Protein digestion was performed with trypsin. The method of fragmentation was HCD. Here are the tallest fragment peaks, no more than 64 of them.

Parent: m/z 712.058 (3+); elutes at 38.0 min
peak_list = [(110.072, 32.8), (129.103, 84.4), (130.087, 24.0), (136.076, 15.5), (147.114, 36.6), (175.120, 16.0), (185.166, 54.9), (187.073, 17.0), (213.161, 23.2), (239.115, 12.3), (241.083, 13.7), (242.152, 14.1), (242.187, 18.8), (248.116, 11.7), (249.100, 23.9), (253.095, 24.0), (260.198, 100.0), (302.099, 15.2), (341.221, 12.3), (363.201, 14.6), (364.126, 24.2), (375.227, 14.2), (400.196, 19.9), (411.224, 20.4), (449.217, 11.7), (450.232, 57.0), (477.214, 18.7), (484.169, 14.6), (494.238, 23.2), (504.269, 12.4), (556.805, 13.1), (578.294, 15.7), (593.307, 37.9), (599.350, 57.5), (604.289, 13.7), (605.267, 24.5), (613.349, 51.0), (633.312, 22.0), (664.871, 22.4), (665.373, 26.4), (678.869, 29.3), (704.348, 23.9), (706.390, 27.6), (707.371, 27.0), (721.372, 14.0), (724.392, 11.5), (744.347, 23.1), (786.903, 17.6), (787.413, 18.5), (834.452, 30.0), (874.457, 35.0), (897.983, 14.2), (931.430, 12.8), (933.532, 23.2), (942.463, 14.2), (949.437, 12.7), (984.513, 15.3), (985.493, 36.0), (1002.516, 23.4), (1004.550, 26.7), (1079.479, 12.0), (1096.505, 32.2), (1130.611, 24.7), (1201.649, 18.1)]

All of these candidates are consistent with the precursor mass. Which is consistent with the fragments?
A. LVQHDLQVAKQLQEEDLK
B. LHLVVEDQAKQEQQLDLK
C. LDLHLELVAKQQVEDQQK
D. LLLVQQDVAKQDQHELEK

A

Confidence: 99%
Explained peaks: y2 (260.198), y1-18 (129.103), a2 (185.166), b5 (593.307), y1 (147.114), y8-17 (985.493), y7 (874.457), imm(H) (110.072), b7 (834.452), b6 (706.390), b9 (1004.550), y9 (1130.611), y1-17 (130.087), int(HD) (253.095), y8 (1002.516), int(QHDL) (494.238), b2 (213.161), y6-17 (744.347), y5 (633.312), y2-18 (242.187), y10 (1201.649), y8-18 (984.513), y3 (375.227), int(LQ) (242.152), y9-18^2 (556.805), y4 (504.269), b3 (341.221)